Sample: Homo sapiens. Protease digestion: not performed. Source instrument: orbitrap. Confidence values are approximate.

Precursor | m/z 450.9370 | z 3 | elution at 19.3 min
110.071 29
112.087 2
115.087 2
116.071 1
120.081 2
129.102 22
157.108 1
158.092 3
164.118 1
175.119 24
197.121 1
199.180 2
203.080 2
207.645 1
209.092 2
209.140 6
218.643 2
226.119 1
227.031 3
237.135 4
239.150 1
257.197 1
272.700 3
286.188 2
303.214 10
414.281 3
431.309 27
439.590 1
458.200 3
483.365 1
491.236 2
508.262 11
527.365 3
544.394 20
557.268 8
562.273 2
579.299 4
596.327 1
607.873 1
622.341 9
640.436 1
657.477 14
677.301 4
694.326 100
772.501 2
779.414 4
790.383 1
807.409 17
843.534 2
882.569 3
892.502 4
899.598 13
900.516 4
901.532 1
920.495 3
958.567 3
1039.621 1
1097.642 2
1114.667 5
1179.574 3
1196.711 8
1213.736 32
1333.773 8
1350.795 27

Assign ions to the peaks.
{"110.071": "immonium H", "112.087": "immonium R-NH3", "157.108": "y1-H2O", "158.092": "y1-NH3", "175.119": "y1", "197.121": "b3++", "207.645": "y3-NH3++", "209.140": "a2", "237.135": "b2", "257.197": "internal-KK", "272.700": "y4++", "286.188": "y2-NH3", "303.214": "y2", "414.281": "y3-NH3", "431.309": "y3", "458.200": "internal-RDAD", "483.365": "internal-LLKK", "491.236": "b4-NH3", "508.262": "b4", "527.365": "y4-NH3", "544.394": "y4", "562.273": "b5-NH3", "579.299": "b5", "657.477": "y5", "677.301": "b6-NH3", "694.326": "b6", "772.501": "y6", "779.414": "a7", "790.383": "b7-NH3", "807.409": "b7", "843.534": "y7", "892.502": "a8", "920.495": "b8", "958.567": "y8", "1097.642": "y9-NH3", "1114.667": "y9", "1196.711": "y10-NH3", "1213.736": "y10", "1350.795": "precursor"}

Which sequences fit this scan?
HVRDADLLKKR
Estimated confidence: 99%
Alternatives: none close